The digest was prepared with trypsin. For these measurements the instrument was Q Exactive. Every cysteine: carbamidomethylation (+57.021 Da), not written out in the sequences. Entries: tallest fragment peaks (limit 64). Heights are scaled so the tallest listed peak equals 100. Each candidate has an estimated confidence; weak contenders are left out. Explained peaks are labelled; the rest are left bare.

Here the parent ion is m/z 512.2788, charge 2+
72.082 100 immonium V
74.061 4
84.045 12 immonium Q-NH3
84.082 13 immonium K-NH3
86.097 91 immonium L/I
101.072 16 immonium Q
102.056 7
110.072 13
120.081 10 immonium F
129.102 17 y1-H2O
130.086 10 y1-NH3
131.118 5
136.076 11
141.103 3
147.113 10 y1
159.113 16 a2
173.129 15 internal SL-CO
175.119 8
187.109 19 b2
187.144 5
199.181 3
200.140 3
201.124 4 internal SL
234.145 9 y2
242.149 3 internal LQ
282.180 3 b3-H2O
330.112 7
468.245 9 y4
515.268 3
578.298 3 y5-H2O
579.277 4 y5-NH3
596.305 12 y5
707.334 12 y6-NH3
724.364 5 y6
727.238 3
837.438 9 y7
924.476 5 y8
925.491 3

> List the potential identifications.
- VSLQQSFSK	very high, 99%

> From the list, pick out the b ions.
b2.

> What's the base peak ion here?
The peak at m/z 72.082 comes from immonium V, that is, the immonium ion of valine.

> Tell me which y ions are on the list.
y1, y2, y4, y5, y6, y7 and y8.

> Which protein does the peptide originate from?
Disco-interacting protein 2 homolog B (Dip2b, Q3UH60), residues 1290 to 1298.